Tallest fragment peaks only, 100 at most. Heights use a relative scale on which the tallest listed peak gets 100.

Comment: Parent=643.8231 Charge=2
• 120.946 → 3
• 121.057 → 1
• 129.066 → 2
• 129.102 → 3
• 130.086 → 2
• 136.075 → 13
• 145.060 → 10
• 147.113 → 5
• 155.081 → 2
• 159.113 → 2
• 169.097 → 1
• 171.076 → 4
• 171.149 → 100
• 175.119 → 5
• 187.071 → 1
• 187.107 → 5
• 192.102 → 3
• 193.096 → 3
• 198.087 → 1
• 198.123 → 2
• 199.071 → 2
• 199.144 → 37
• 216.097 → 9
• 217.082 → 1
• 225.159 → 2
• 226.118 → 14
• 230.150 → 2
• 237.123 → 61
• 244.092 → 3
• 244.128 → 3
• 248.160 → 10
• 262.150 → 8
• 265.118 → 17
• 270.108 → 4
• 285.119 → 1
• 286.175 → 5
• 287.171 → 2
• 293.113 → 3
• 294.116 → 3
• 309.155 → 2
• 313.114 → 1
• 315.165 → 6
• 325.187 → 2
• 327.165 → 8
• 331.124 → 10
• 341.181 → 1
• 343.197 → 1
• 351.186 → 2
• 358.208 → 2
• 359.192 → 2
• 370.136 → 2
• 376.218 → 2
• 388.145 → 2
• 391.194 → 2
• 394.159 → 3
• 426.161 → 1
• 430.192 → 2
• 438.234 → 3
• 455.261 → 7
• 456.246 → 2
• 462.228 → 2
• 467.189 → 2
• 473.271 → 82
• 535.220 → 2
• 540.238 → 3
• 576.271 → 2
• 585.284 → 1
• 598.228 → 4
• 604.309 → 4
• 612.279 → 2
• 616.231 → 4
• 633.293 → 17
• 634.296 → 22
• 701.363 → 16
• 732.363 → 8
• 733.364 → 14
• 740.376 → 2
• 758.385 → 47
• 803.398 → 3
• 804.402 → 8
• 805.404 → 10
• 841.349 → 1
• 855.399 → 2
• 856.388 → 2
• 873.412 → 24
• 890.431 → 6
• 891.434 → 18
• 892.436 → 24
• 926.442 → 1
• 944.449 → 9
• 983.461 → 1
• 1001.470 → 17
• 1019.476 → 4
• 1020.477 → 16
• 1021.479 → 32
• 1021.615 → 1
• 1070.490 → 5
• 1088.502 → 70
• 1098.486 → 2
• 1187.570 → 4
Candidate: VVSGADGPMPQTK
Confidence: high, 99%
Next best: nothing close
Modifications: none; Chemical formula: C54H91N15O19S; Calculated monoisotopic mass: 1285.6336 Da; Bonds covered: 12 of 12; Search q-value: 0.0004; Precursor neutral mass: 1285.632 Da; Order not shown by the fragments: none
Peak assignments:
147.113  y1 +K
248.160  y2 +T
376.218  y3 +Q
473.271  y4 +P
604.309  y5 +M
701.363  y6 +P
351.186  y6^2+
758.385  y7 +G
873.412  y8 +D
944.449  y9 +A
1001.470  y10 +G
1088.502  y11 +S
1187.570  y12 +V
199.144  b2 +VV
286.175  b3 +S
343.197  b4 +G
129.102  y1-H2O
130.086  y1-NH3
230.150  y2-H2O
358.208  y3-H2O
359.192  y3-NH3
455.261  y4-H2O
456.246  y4-NH3
740.376  y7-H2O
855.399  y8-H2O
856.388  y8-NH3
926.442  y9-H2O
983.461  y10-H2O
1070.490  y11-H2O
585.284  y12-H2O^2+
325.187  b4-H2O
1021.479  b11-H2O
171.149  a2
129.066  int(GA)
145.060  int(SG)
155.081  int(GP)
159.113  int(VS-CO)
169.097  int(VS-H2O)
187.071  int(AD)
187.107  int(VS)
198.087  int(SGA-H2O)
198.123  int(PQ-CO)
216.097  int(SGA)
226.118  int(PQ)
244.092  int(GAD)
244.128  int(VSG)
270.108  int(DGP)
309.155  int(PQT-H2O)
315.165  int(VSGA)
327.165  int(PQT)
331.124  int(SGAD)

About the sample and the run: The sample originates from Marchantia polymorpha. Digestion of the proteins employed trypsin. MS2 spectra: HCD, acquired on Orbitrap Exploris 480.